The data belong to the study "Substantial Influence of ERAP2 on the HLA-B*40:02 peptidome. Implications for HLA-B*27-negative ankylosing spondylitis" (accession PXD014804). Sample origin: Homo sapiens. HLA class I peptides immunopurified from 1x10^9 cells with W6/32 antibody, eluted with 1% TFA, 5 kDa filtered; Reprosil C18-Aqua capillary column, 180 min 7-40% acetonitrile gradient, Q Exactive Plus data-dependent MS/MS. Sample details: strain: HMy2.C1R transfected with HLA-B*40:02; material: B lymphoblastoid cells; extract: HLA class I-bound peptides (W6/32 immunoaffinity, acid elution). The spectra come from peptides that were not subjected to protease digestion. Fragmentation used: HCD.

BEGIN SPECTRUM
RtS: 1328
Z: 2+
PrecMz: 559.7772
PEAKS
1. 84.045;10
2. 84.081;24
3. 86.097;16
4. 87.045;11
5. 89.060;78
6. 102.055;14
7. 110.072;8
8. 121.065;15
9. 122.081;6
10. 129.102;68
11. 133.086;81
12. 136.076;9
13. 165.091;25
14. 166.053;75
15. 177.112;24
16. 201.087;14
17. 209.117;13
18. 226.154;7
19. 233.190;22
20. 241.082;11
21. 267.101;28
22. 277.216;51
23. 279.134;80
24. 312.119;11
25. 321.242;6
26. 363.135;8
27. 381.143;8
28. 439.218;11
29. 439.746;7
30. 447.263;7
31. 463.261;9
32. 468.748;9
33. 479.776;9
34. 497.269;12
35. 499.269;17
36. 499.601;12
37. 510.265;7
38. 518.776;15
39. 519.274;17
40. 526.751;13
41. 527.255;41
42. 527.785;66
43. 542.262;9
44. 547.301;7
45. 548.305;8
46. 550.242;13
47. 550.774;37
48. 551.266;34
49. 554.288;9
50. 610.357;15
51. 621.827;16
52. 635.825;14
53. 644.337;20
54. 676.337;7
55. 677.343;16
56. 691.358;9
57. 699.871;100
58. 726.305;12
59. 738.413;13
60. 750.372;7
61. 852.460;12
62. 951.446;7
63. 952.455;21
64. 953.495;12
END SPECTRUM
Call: [-17.0265]-QEKKLQNTM[+15.9949] (99%)
Modifications: cyclisation to pyroglutamate on the N-terminus and oxidation on M9
Elemental formula: C46H79N13O17S
Precursor mass error: -3.5 ppm
Bonds covered: 7 of 8
Species: Homo sapiens
Measured neutral mass: 1117.540 Da
Residues the ladder does not order: Q1-E2
Peak assignments: y1 166.053; y2 267.101; y3 381.143; y6 750.372; y7 2+ 439.746; b2 241.082; b4 497.269; b5 610.357; b6 738.413; b7 852.460; b8 953.495; y3-H2O 363.135; b8-NH3 2+ 468.748; a1 84.045; parent-H2O 2+ 550.774; parent-NH3 2+ 551.266; imm K-NH3 84.081; imm L/I 86.097; imm E 102.055